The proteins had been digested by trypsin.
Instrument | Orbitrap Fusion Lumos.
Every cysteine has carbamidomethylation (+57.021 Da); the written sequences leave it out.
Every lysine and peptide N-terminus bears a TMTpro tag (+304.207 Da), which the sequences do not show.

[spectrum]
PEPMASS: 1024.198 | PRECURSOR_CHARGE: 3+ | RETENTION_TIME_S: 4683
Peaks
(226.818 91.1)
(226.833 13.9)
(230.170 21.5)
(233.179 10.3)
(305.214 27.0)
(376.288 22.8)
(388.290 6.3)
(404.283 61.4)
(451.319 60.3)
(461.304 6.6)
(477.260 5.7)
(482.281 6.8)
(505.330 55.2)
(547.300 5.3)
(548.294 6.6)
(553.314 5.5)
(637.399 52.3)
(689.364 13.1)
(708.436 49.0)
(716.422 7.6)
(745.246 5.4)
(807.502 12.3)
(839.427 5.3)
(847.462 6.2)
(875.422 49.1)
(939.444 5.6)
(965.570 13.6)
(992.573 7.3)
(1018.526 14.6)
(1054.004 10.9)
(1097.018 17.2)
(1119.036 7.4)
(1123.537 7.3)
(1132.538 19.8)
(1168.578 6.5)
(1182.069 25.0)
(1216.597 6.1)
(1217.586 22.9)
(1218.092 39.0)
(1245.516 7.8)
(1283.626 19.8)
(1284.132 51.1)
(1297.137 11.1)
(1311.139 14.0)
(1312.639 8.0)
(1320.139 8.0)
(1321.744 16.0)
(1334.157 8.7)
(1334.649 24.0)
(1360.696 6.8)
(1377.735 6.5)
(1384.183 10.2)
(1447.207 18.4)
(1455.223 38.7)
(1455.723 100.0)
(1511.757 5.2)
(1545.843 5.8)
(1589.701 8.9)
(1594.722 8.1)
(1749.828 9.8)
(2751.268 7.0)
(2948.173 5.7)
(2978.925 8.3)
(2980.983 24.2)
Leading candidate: VTPNMSTWRPCDQVESAVAWK
Match confidence: 99%
Chemical formula: C123[13C]14H214N32[15N]4O39S2
Share of listed intensity explained: 58%
Bonds covered: 14 of 20
Neutral mass: 3069.572 Da
Stretches of unproven order: P3-N4, S6-T7, W8-R9, P10-D12, V14-E15
Fragment ions:
305.214,tag ion
376.288,a1
404.283,b1
451.319,y1
505.330,b2
637.399,y2
689.364,b9^2+
708.436,y3
716.422,b4
807.502,y4
847.462,b5
875.422,b12^2+
939.444,b13^2+
965.570,y6
1018.526,y14^2+
1097.018,b16^2+
1123.537,b17-18^2+
1132.538,b17^2+
1182.069,b18^2+
1217.586,b19^2+
1218.092,b19^2+ isotope
1283.626,y19^2+
1284.132,y19^2+ isotope
1321.744,y9
1334.157,y20^2+
1334.649,y20^2+ isotope
1360.696,b9-17
1377.735,b9
1749.828,b12